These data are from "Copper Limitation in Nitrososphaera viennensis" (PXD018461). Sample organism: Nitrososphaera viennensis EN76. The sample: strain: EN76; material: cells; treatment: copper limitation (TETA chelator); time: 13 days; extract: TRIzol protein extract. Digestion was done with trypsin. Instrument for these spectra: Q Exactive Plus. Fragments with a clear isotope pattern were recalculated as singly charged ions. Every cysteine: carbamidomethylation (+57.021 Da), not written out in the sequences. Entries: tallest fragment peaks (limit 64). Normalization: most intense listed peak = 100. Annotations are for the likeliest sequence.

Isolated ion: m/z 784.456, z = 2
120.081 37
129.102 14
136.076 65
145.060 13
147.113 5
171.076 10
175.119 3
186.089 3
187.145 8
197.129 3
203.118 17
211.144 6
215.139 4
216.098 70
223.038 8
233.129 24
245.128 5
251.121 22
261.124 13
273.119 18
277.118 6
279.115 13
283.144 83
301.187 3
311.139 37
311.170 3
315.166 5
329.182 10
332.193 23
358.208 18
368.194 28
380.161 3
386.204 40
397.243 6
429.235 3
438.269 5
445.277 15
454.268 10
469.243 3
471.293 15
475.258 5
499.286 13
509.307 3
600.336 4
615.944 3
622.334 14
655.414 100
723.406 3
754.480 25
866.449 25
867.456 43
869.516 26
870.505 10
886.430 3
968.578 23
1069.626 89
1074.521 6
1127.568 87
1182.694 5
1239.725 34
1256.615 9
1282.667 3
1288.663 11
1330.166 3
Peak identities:
| m/z | ion |
|---|---|
| 147.113 | y1 +K |
| 332.193 | y3 +NA |
| 445.277 | y4 +I |
| 655.414 | y6 +PI |
| 754.480 | y7 +V |
| 869.516 | y8 +D |
| 968.578 | y9 +V |
| 1069.626 | y10 +T |
| 1239.725 | y12 +GI |
| 145.060 | b2 +SG |
| 216.098 | b3 +A |
| 329.182 | b4 +L |
| 386.204 | b5 +G |
| 499.286 | b6 +I |
| 600.336 | b7 +T |
| 129.102 | y1-18 |
| 315.166 | y3-17 |
| 311.170 | b4-18 |
| 368.194 | b5-18 |
| 301.187 | a4 |
| 358.208 | a5 |
| 471.293 | a6 |
| 186.089 | internal NA |
| 187.145 | internal IT-28 |
| 197.129 | internal VP |
| 211.144 | internal PI |
| 215.139 | internal IT |
| 429.235 | internal ITVD |
| 438.269 | internal PIIN |
| 509.307 | internal PIINA |
Match: SGALGITVDVPIINAK - 99%
Mods: none
Elemental formula: C70H122N18O22
Theoretical neutral mass: 1566.8981 Da
Intensity explained: 50%
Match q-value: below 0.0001
Protein match: ORC1-type DNA replication protein (cdc6-3, A0A060HIA6)
Location: 91-106
Order taken from the database: S1-G2, P11-I12, N14-A15